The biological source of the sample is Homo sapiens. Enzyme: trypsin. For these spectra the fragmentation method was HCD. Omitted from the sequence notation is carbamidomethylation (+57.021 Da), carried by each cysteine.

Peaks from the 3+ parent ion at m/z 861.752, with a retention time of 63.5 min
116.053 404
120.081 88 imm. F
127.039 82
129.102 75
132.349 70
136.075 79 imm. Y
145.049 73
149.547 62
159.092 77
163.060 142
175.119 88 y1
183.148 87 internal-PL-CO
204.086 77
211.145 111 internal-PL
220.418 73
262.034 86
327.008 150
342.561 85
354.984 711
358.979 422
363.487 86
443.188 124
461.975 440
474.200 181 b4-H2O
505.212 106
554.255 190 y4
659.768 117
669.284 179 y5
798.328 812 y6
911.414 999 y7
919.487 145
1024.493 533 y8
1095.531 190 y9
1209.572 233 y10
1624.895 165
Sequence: FN[+0.9840]QTMQPLLTAQNALLEDDTYR 55%; else FNQ[+0.9840]TMQPLLTAQNALLEDDTYR 20%; else FNQTMQ[+0.9840]PLLTAQNALLEDDTYR 5%; else FNQTMQPLLTAQ[+0.9840]NALLEDDTYR 5%
Localization is not certain.
From protein: CMP-N-acetylneuraminate-beta-galactosamide-alpha-2,3-sialyltransferase 1 (ST3GAL1, Q11201)
Protein positions: 78-99